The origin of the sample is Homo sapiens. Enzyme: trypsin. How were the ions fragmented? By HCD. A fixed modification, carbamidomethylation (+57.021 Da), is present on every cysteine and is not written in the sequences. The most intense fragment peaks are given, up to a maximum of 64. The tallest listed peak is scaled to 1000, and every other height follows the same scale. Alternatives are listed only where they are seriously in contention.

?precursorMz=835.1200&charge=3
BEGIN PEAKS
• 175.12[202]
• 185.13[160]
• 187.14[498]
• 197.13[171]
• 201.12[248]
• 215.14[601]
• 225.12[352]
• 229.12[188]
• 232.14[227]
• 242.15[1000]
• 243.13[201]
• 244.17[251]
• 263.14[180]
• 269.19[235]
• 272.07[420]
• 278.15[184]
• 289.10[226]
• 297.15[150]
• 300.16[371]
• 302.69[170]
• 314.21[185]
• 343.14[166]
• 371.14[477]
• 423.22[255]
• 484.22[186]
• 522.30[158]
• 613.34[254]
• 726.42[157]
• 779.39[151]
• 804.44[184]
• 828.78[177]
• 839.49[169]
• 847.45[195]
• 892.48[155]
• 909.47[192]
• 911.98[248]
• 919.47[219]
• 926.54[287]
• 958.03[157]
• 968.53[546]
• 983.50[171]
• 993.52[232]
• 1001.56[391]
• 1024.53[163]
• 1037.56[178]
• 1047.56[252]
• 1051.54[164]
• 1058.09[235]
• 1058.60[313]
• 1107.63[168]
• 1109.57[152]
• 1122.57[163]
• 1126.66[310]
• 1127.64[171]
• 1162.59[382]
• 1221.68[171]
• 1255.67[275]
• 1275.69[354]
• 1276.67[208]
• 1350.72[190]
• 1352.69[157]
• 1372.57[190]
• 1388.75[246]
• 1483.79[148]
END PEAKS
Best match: QCVLSTLAQLLLDKDCTVLVGR via the M+1 peak (confidence 90%)
Elemental formula: C107H188N30O34S2
Species: Homo sapiens
Precursor neutral mass: 2502.338 Da (M+1 peak)
Order not fixed by the main ion series: Q1-C2, T6-L10, C16-V20
Interpreted peaks:
- b3-NH3, 371.14
- b2-NH3, 272.07
- y18 2+, 1001.56
- y10, 1162.59
- y11, 1275.69
- y9, 1047.56
- y12, 1388.75
- y19 2+, 1058.09
- y2, 232.14
- b2, 289.10
- y8, 919.47
- y1, 175.12
- b4-NH3, 484.22
- internal-TVL, 314.21
- y7, 804.44
- precursor-H2O 3+, 828.78
- b9-H2O, 983.50
- y20 2+, 1107.63
- y17 2+, 958.03